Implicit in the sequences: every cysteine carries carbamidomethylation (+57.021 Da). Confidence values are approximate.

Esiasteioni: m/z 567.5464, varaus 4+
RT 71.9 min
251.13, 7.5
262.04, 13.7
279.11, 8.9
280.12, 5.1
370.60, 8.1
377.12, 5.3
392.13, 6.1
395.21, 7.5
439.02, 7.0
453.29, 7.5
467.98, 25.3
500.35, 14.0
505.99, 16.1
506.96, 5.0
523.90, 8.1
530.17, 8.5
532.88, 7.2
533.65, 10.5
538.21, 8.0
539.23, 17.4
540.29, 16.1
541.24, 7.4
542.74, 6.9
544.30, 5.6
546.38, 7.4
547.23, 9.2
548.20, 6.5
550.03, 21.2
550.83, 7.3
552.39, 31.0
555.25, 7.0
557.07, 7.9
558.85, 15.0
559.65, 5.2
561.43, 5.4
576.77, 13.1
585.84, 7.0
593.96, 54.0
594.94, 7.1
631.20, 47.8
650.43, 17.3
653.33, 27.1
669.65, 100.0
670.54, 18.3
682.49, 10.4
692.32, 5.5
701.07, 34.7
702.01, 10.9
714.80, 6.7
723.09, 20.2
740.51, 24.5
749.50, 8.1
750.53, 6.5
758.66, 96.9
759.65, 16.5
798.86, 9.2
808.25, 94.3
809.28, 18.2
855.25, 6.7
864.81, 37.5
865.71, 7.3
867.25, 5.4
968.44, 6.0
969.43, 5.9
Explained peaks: 593.96 y9++; 650.43 y10++; 701.07 y11++; 467.98 y11+++; 758.66 y12++; 808.25 y13++; 539.23 y13+++; 864.81 y14++; 576.77 y14+++; 631.20 y15+++; 723.09 y17+++; 262.04 b2; 377.12 b3; 653.33 b5; 867.25 b7; 968.44 b8; 749.50 y12-H2O++; 669.65 y16+++ or b11++
Sequences that fit:
  TCDYIVDTIQELKELDRR, very high
Modified residues: only the fixed ones; Theoretical neutral mass: 2266.1263 Da; Mass error: +13.3 ppm; Neutral mass: 2266.156 Da

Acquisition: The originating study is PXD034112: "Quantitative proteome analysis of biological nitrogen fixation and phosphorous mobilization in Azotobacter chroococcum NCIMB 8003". Proteolytic enzyme: trypsin. Acquired on Orbitrap Fusion with CID. The fragment scans are low resolution (about ±0.5 m/z).